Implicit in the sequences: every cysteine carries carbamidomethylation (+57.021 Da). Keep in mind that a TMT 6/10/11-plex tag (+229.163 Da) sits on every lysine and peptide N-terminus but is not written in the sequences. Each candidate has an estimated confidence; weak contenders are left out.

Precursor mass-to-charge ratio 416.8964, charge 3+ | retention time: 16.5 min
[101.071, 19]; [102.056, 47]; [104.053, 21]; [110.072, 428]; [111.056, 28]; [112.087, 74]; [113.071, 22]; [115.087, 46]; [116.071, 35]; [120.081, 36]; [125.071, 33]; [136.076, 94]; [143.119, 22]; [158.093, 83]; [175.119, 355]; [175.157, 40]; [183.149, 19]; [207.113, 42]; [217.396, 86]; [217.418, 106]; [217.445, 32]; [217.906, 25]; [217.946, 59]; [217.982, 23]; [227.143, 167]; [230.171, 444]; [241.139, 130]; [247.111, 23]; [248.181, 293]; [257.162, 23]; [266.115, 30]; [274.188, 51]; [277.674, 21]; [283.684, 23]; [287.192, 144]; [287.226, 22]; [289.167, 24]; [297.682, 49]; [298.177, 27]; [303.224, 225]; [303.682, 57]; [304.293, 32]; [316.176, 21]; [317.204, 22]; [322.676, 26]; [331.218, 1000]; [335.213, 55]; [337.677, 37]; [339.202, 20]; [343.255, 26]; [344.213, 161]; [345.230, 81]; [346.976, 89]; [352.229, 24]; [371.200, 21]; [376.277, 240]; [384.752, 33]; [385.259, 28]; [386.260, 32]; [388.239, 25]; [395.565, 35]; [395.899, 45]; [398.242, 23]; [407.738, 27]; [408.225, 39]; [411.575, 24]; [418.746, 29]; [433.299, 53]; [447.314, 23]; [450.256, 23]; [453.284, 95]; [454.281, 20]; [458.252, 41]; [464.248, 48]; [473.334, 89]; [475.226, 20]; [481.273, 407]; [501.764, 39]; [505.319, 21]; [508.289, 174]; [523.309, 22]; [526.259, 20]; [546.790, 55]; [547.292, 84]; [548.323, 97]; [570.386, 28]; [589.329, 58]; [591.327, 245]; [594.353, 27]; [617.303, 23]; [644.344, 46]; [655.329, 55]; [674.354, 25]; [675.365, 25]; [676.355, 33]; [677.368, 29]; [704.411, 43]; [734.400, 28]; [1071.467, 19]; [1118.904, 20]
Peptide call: NHLM[+15.9949]YAVR, confident
Modifications: oxidation on M4
Molecular formula: C52[13C]4H90N15[15N]O14S
Calculated monoisotopic mass: 1247.6648 Da
Precursor mass error: +2.1 ppm
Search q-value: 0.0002
Protein match: TSC22 domain family protein 3 (Tsc22d3, Q9EQZ1)
Organism: Rattus norvegicus
Neutral mass: 1247.667 Da
Order taken from the database: Y5-A6
Explained peaks: cleaved tag at 230.171; imm. H at 110.072; b_2 at 481.273; y_1 at 175.119; y_5-64 at 591.327; y_4 at 508.289; b_1 at 344.213; b_2^2 at 241.139; imm. Y at 136.076; y_1-17 at 158.093; imm. R-17 at 112.087; y_5 at 655.329; y_2 at 274.188; b_3^2 at 297.682; b_2-17 at 464.248; prec-64^3 isotope at 395.899; y_6-64 at 704.411; prec-64^3 at 395.565; b_3 at 594.353; b_3-17^2 at 289.167; y_2-17 at 257.162; imm. M at 104.053; b_4^2 at 371.200

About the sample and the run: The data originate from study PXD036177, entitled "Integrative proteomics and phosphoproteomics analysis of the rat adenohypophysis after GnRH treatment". The origin of the sample is Rattus norvegicus. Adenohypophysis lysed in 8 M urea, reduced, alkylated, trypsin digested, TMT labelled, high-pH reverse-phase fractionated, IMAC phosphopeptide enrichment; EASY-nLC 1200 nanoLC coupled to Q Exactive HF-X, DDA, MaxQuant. Sample details: material: adenohypophysis; multiplexed conditions: negative control and GnRH (gonadorelin) treated. Digest: trypsin. Fragmented using HCD.